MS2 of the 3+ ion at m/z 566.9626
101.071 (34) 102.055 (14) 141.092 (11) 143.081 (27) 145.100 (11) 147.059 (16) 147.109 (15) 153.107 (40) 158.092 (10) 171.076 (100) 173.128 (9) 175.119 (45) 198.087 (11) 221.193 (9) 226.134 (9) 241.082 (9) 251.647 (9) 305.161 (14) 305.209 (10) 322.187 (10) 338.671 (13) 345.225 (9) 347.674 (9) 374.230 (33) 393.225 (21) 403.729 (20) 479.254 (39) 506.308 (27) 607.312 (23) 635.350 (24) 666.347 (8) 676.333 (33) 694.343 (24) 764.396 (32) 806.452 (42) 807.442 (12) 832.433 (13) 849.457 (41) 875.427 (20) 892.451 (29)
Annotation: y1 +R 175.119, y2 +F 322.187, y3 +A 393.225, y4 +L 506.308, y5 +E 635.350, y6 +E 764.396, y7 +Q 892.451, b1 +(itraq8)-C(pam) 479.254, b2 +Q 607.312, b3 +S 694.343, b4 +L 807.442, y1-NH3 158.092, y2-NH3 305.161, y7-NH3 875.427, b3-H2O 676.333, a3 666.347, imm Q 101.071, imm E 102.055
Top candidate: (itraq8)-C(pam)QSLQEELAFR (prob. 90%)
Modified residues: an iTRAQ 8-plex tag on the N-terminus and propionamide on C1; Chemical formula: C66[13C]7H119N20[15N]O23S; Error: -3.2 ppm; Share of listed intensity explained: 47%; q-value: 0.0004; Measured neutral mass: 1697.866 Da; Order taken from the database: none

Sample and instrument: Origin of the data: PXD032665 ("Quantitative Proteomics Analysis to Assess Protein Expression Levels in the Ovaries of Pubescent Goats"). The material is from Capra hircus. Experimental condition: strain: Anhui white goat; material: ovary; itraq mix: prepubertal and pubertal ovaries. The peptides result from digestion with trypsin. Acquired on Q Exactive HF.